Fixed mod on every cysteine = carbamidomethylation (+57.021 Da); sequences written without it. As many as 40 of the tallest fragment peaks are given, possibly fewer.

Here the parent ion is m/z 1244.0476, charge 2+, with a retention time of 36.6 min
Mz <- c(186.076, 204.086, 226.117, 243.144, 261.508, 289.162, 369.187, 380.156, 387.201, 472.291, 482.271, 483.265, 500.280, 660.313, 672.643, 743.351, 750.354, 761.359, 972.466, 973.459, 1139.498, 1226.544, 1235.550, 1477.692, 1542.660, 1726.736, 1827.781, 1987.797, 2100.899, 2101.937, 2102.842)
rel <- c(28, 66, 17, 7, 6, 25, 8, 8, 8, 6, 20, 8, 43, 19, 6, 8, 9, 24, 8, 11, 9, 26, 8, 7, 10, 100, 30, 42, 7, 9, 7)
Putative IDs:
  GSNKLCTPSGCVSTCQSCTIGGR: fairly high, 90%
PTMs: only the fixed ones | Chemical formula: C95H163N33O37S4 | Calculated mass: 2486.0770 Da | Precursor error: +1.4 ppm | Cleavages seen: 9 of 22 | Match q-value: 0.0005 | Protein match: Uncharacterized protein (DPMN_031324, A0A9D4RH80) | Organism: Dreissena polymorpha | Residues the ladder does not order: G1-K4, P8-S9, G10-V12, T14-Q16, S17-I20, G21-R23
Matched peaks: 289.16 [y3], 750.35 [y7], 1139.50 [y10], 1226.54 [y11], 1542.66 [y14], 1726.74 [y16], 1827.78 [y17], 1987.80 [y18], 2100.90 [y19], 387.20 [b4], 500.28 [b5], 660.31 [b6], 761.36 [b7], 369.19 [b4-18], 482.27 [b5-18], 483.27 [b5-17], 743.35 [b7-18], 472.29 [a5], 1235.55 [precursor-17^2+], 243.14 [int(NK)]

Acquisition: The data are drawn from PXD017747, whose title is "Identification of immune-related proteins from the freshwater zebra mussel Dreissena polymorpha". The sample under study is from Dreissena polymorpha. The enzyme used for digestion was trypsin. Mass spectrometer used: Q Exactive HF.